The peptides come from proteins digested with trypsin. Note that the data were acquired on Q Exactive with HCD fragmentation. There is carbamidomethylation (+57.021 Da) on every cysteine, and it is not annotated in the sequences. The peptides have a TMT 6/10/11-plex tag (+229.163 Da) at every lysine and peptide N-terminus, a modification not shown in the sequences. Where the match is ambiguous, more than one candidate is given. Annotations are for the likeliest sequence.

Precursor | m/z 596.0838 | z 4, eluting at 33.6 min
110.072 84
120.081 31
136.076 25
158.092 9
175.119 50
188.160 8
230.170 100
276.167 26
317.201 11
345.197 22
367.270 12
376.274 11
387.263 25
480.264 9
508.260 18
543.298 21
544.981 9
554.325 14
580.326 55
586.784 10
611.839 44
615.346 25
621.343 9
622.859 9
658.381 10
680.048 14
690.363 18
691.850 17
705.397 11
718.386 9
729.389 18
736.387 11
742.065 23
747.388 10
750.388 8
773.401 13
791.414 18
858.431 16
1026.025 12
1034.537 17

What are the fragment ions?
175.119 (y1); 387.263 (y4(2+)); 580.326 (y7(2+)); 345.197 (b1); 508.260 (b2); 621.343 (b3); 750.388 (b4); 554.325 (b5(2+)); 611.839 (b6(2+)); 691.850 (b7(2+)); 158.092 (y1-17); 317.201 (a1); 480.264 (a2); 136.076 (imm(Y)); 230.170 (tag ion)

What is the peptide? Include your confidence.
* DYLEKDCPEQLKR - confident